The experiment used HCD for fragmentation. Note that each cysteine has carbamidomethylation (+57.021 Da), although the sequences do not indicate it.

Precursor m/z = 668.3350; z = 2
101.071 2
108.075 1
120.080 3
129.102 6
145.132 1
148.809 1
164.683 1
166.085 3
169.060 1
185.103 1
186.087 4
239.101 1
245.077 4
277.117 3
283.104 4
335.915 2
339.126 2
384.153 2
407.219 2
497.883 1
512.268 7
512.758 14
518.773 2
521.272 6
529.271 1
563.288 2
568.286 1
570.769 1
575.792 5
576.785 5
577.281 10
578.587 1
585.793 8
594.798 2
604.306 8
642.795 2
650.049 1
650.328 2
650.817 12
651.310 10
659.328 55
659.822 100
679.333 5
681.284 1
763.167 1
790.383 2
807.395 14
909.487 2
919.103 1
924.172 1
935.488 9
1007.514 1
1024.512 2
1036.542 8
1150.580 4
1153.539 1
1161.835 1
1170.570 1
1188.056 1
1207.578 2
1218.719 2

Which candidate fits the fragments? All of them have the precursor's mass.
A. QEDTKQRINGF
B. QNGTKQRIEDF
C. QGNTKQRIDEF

It's C: QGNTKQRIDEF. Totals of matched b and y ions: 4 for A, 11 for B and 15 for C.

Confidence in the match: 99%
Assigned peaks: a1 101.071 | imm. F 120.080 | y1 166.085 | b2-NH3 169.060 | b2 186.087 | internal DE 245.077 | y2-H2O 277.117 | b3-NH3 283.104 | b4-NH3 384.153 | b7++ 407.219 | b9-H2O++ 512.268 | b9-NH3++ 512.758 | y8++ 518.773 | b9++ 521.272 | b5 529.271 | y9++ 575.792 | b10-H2O++ 576.785 | b10-NH3++ 577.281 | b10++ 585.793 | y10++ 604.306 | p-H2O++ 659.328 | p-NH3++ 659.822 | y5 679.333 | y6 807.395 | b8-NH3 909.487 | y7 935.488 | b9-NH3 1024.512 | y8 1036.542 | y9 1150.580 | b10-NH3 1153.539 | b10 1170.570